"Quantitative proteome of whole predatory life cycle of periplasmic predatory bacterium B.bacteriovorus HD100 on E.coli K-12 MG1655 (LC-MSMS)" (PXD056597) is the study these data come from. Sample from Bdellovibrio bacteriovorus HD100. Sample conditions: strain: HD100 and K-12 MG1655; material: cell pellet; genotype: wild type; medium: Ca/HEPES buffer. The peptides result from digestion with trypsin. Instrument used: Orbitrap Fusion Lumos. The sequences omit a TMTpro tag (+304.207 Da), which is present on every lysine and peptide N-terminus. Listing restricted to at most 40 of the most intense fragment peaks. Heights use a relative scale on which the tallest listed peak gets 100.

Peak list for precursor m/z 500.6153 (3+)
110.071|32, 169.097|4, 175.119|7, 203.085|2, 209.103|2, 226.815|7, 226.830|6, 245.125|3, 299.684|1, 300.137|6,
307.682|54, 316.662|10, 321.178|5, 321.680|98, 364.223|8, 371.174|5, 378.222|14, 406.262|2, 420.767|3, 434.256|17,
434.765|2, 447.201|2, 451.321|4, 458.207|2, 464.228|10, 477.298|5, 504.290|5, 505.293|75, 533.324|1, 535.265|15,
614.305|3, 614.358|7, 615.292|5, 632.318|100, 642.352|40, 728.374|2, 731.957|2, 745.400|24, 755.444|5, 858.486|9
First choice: EAHLLPAMASR [near certain]
PTMs: only the fixed ones
Chemical formula: C59[13C]7H111N17[15N]2O18S
Monoisotopic mass: 1498.8251 Da
Share of listed intensity explained: 83%
Species: Bdellovibrio bacteriovorus
Precursor neutral mass: 1498.824 Da
Annotation:
110.071|32 = immonium H, 169.097|4 = int(PA), 175.119|7 = y1, 203.085|2 = int(AM), 209.103|2 = int(AH), 226.815|7 = unassigned, 226.830|6 = unassigned, 245.125|3 = y2-NH3, 299.684|1 = unassigned, 300.137|6 = int(PAM),
307.682|54 = unassigned, 316.662|10 = y6(2+), 321.178|5 = unassigned, 321.680|98 = b3(2+), 364.223|8 = unassigned, 371.174|5 = int(PAMA), 378.222|14 = b4(2+), 406.262|2 = a1, 420.767|3 = unassigned, 434.256|17 = b1,
434.765|2 = b5(2+), 447.201|2 = y4-NH3, 451.321|4 = unassigned, 458.207|2 = int(PAMAS), 464.228|10 = y4, 477.298|5 = a2, 504.290|5 = unassigned, 505.293|75 = b2, 533.324|1 = unassigned, 535.265|15 = y5,
614.305|3 = y6-H2O, 614.358|7 = a3, 615.292|5 = y6-NH3, 632.318|100 = y6, 642.352|40 = b3, 728.374|2 = y7-NH3, 731.957|2 = unassigned, 745.400|24 = y7, 755.444|5 = unassigned, 858.486|9 = y8